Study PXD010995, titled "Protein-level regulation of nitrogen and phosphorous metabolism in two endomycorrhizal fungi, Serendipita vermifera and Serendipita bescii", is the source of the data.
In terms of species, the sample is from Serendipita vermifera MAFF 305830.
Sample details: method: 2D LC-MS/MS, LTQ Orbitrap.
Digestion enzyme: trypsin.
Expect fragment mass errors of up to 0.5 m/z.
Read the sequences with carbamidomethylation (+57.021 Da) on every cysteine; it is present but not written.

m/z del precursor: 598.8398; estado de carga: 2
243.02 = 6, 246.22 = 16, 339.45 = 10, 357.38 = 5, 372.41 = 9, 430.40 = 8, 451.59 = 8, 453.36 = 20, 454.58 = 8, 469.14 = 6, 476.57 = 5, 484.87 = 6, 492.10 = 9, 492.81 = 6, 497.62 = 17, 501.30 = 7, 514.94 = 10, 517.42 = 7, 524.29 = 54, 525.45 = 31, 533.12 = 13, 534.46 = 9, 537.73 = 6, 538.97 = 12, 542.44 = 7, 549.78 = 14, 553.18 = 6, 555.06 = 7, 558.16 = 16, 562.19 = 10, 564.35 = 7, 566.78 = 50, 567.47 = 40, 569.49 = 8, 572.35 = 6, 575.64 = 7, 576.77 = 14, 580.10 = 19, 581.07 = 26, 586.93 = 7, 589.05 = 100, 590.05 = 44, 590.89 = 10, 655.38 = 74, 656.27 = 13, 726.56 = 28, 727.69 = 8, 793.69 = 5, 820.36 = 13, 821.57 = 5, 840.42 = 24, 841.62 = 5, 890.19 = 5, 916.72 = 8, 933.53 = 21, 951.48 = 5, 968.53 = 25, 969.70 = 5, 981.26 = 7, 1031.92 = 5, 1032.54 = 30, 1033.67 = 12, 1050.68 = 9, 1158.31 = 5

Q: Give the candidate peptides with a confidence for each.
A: EVGANAPQALVK (confidence 0.99)

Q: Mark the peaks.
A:
mz,ion
246.22,y2+
357.38,b4+
430.40,y4+
453.36,b5-H2O+
484.87,y10++
524.29,b6-H2O+
534.46,y11++
542.44,b6+
558.16,y5+
655.38,y6+
656.27,y6+ M+1
726.56,y7+
727.69,y7+ M+1
820.36,b9-H2O+
840.42,y8+
841.62,y8+ M+1
933.53,b10-H2O+
968.53,y10+
969.70,y10+ M+1
1032.54,b11-H2O+
1033.67,b11-H2O+ M+1
1050.68,b11+

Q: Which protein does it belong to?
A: Glucose-6-phosphate isomerase (M408DRAFT_331938, A0A0C3AW30), residues 363 to 374.